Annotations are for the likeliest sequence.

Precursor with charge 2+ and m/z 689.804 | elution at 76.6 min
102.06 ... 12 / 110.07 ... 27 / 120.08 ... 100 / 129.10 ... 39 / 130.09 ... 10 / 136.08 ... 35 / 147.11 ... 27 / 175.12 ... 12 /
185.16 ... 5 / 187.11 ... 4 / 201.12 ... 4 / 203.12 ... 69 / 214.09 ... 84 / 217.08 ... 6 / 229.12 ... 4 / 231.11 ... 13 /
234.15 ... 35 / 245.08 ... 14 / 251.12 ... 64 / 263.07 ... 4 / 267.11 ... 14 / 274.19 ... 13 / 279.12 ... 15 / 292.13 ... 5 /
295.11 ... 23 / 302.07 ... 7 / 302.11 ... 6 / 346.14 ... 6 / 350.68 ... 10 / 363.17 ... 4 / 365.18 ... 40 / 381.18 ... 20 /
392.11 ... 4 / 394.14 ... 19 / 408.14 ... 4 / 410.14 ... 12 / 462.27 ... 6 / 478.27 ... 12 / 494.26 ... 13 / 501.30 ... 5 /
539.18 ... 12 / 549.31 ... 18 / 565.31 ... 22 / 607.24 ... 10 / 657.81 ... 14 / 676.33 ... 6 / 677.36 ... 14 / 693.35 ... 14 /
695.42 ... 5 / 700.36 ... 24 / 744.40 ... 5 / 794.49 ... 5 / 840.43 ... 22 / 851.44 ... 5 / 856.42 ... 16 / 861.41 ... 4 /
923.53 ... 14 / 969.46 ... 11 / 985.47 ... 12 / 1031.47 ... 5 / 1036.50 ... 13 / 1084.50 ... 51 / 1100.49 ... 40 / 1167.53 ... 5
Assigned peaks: y1 +K 147.11, y2 +S 234.15, y3 +M[Oxidation] 381.18, y4 +I 494.26, y5 +A 565.31, y6 +Q 693.35, y7 +Y 856.42, y8 +E 985.47, y9 +D 1100.49, b2 +FM 279.12, b3 +D 394.14, y1-H2O 129.10, y1-NH3 130.09, y3-H2O 363.17, y5-CH4SO 501.30, y6-NH3 676.33, y9-CH4SO 1036.50, y10-CH4SO 1167.53, a2 251.12, p-CH4SO++ 657.81, internal DEY 408.14, internal MDEY 539.18, imm. E 102.06, imm. F 120.08, imm. Y 136.08
Interpretation: FMDEYQAIM[Oxidation]SK - uncertain; alternatively FM[Oxidation]DEYQAIMSK - uncertain
Too few site-determining ions to place the modification firmly.

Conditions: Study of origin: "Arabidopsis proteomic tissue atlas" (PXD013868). Taxonomy: Arabidopsis thaliana. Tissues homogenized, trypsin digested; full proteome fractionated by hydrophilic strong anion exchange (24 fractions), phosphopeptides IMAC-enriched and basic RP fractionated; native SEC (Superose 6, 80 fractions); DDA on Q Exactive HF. Sample details: strain: Columbia-0; genotype: wild type. Proteins were digested with trypsin. Note that the data were acquired on Q Exactive HF with HCD fragmentation.